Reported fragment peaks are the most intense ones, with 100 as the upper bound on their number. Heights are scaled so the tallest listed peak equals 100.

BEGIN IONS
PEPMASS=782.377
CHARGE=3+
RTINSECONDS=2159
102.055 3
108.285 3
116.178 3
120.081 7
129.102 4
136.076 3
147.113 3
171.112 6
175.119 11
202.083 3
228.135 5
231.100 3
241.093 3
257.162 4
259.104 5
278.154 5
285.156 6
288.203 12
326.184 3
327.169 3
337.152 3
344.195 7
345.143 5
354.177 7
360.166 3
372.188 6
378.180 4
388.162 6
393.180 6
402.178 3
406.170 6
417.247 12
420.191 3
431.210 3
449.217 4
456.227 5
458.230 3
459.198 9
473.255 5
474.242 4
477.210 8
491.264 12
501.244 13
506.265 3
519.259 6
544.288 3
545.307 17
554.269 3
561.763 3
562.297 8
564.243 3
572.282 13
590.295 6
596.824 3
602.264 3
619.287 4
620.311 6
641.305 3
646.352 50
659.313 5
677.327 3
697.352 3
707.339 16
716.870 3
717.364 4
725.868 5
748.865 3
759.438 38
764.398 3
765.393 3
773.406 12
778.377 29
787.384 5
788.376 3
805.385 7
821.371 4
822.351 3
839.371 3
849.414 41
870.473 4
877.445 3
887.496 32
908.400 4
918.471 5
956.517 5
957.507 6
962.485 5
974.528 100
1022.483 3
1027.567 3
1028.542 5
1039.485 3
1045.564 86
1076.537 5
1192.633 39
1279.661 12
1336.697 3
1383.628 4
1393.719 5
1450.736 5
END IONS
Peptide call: AGTFNQGYSLTENLAASNLDMK (prob. 0.99)
Mods: none
Chemical formula: C100H157N27O36S
Monoisotopic mass: 2344.1005 Da
Bond coverage: 13 of 21
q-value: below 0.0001
Protein: Dipeptidyl carboxypeptidase (Celly_2846, F0RBL3)
Residues: 565-586
Organism: Cellulophaga lytica
Measured neutral mass: 2344.109 Da
Order not fixed by the main ion series: A1-Q6, G7-Y8, S9-L10, T11-E12
Peak assignments: 102.055 imm E, 120.081 imm F, 129.102 y1-H2O, 136.076 imm Y, 147.113 y1, 278.154 y2, 354.177 y6 2+, 393.180 y3, 506.265 y4, 602.264 b6-NH3, 619.287 b6, 620.311 y5, 707.339 y6, 778.377 y7, 822.351 b8-NH3, 839.371 b8, 849.414 y8, 908.400 b9-H2O, 1039.485 b10, 1076.537 y10, 1383.628 b13
Probable second peptide in the scan: LGGGSFASQLTQELR (2+), giving 171.112 b2, 175.119 y1, 228.135 b3, 285.156 b4, 288.203 y2, 372.188 b5, 417.247 y3, 519.259 b6, 545.307 y4, 590.295 b7, 646.352 y5, 677.327 b8, 759.438 y6, 805.385 b9, 887.496 y7, 918.471 b10, 974.528 y8, 1045.564 y9, 1192.633 y10, 1279.661 y11, 1450.736 y14

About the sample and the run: Organisms in this study: Cellulophaga lytica and Pseudosulfitobacter pseudonitzschiae. Sample details: material: cells from agar colonies; medium: RMAR agar (1.2% agar). Proteolytic enzyme: trypsin. Instrument: Orbitrap Exploris 480 (fragmentation by HCD).